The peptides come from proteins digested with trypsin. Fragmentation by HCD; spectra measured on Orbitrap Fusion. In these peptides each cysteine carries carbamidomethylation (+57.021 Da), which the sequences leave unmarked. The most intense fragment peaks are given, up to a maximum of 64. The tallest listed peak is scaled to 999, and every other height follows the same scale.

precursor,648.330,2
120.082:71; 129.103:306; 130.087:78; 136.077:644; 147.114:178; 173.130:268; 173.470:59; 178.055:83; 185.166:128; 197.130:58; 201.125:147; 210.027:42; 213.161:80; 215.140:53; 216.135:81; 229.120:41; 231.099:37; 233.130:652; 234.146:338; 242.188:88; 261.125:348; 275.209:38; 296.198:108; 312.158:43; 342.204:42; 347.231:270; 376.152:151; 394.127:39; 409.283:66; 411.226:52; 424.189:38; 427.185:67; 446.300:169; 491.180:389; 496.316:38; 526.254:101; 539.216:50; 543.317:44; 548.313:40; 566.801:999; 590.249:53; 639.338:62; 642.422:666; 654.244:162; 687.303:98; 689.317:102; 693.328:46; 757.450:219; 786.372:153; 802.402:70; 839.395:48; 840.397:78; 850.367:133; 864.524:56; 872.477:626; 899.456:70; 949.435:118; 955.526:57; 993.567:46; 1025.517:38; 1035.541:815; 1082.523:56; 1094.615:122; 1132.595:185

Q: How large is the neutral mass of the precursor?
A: By the relation M = (m/z − 1.00728) × 2, M is 1294.645 Da.

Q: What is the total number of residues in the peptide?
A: A total of 11 residues.

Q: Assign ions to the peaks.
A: 147.11 is y1 | 234.15 is y2 | 347.23 is y3 | 446.30 is y4 | 642.42 is y6 | 757.45 is y7 | 872.48 is y8 | 1035.54 is y9 | 1132.60 is y10 | 566.80 is y10 2+ | 261.13 is b2 | 424.19 is b3 | 539.22 is b4 | 654.24 is b5 | 850.37 is b7 | 949.44 is b8 | 129.10 is y1-H2O | 130.09 is y1-NH3 | 216.14 is y2-H2O | 233.13 is a2 | 173.13 is internal LS-CO | 185.17 is internal VL-CO | 197.13 is internal PV | 201.13 is internal LS | 213.16 is internal VL | 296.20 is internal PVV | 312.16 is internal DPV | 376.15 is internal PYD | 394.13 is internal YDD | 409.28 is internal PVVL | 411.23 is internal DPVV | 427.19 is internal DDPV | 491.18 is internal PYDD | 496.32 is internal PVVLS | 687.30 is internal PYDDPV | 136.08 is imm. Y

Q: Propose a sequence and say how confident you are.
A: YPYDDPVVLSK (confidence 99%)

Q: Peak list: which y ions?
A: y1, y2, y3, y4, y6, y7, y8, y9 and y10.